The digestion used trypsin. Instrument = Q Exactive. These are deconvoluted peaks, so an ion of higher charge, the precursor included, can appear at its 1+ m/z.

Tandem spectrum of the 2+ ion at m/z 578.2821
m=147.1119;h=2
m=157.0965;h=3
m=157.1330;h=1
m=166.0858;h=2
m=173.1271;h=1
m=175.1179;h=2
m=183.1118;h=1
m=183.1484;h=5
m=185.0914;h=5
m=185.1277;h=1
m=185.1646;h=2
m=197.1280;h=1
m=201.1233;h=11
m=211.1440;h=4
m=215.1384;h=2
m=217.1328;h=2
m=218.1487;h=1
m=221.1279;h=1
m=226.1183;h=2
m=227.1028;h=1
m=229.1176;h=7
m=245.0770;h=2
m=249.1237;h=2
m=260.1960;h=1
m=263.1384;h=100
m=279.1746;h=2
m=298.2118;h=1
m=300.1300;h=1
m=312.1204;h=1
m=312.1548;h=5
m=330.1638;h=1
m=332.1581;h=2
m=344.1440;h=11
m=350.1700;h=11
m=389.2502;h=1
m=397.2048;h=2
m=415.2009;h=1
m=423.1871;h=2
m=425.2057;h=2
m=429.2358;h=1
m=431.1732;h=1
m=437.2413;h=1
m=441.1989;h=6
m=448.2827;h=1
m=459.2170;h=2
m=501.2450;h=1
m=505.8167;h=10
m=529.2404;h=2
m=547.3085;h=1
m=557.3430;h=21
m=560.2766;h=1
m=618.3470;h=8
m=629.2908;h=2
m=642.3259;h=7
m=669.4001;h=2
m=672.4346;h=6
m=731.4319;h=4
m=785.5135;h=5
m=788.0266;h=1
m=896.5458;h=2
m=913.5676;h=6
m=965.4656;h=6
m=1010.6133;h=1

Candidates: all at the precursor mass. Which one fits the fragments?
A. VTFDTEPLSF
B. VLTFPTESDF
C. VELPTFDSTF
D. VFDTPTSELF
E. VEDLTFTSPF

E, that is, VEDLTFTSPF. How many b and y ions does each candidate match? 2 for A, 1 for B, 2 for C, 3 for D and 5 for E.

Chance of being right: 95%
Peaks accounted for:
m/z 157.0965: internal SP-CO
m/z 166.0858: y1
m/z 185.0914: internal SP
m/z 197.1280: internal LT-H2O
m/z 201.1233: a2
m/z 215.1384: internal LT
m/z 221.1279: internal TF-CO
m/z 229.1176: b2
m/z 245.0770: internal ED
m/z 249.1237: internal TF
m/z 263.1384: y2
m/z 312.1548: internal DLT-H2O
m/z 330.1638: internal DLT
m/z 332.1581: y3-H2O
m/z 344.1440: b3
m/z 350.1700: y3